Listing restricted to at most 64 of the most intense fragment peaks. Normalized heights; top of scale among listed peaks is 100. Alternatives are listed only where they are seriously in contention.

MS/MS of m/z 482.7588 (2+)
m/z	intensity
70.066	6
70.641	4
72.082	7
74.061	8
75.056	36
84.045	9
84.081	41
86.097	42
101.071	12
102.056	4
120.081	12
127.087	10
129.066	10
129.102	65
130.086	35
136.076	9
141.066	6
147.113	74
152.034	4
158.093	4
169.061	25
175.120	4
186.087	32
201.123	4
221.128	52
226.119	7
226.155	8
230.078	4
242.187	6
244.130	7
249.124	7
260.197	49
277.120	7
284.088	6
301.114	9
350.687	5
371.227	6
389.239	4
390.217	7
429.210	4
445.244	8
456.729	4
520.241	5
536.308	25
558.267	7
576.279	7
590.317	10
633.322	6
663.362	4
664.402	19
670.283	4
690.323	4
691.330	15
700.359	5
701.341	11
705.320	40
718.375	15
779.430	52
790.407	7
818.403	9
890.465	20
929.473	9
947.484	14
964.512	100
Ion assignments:
147.113: y1
260.197: y2
389.239: y3
536.308: y4
664.402: y5
779.430: y6
390.217: y6^2+
186.087: b2
301.114: b3
429.210: b4
576.279: b5
705.320: b6
818.403: b7
129.102: y1-18
130.086: y1-17
242.187: y2-18
371.227: y3-18
890.465: y7-17
445.244: y7-18^2+
169.061: b2-17
284.088: b3-17
558.267: b5-18
158.093: a2
790.407: a7
964.512: precursor
244.130: internal-DK
249.124: internal-FE-28
277.120: internal-FE
520.241: internal-DKFE
84.045: immonium E-18
84.081: immonium K-17
86.097: immonium L/I
101.071: immonium Q
102.056: immonium E
120.081: immonium F
Best candidate: GQDKFEIK
ID confidence: 99%
Competing matches: none
Mods: none
Elemental formula: C43H69N11O14
Theoretical neutral mass: 963.5025 Da
Cleavages seen: 6 of 7
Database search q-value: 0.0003
Stretches of unproven order: G1-Q2

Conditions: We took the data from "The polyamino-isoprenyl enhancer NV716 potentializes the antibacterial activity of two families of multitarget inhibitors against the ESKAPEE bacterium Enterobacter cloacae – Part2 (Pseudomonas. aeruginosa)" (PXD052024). The sample analysed here came from Pseudomonas aeruginosa BWHPSA046. Recorded for this sample: strain: PAO1; material: total cell lysate; extract: streptavidin enrichment of desthiobiotin-clicked proteins. The digesting enzyme was trypsin. The mass spectrometer was Q Exactive Plus. Processing: isotope clusters collapsed and converted to charge 1; other peaks left as measured.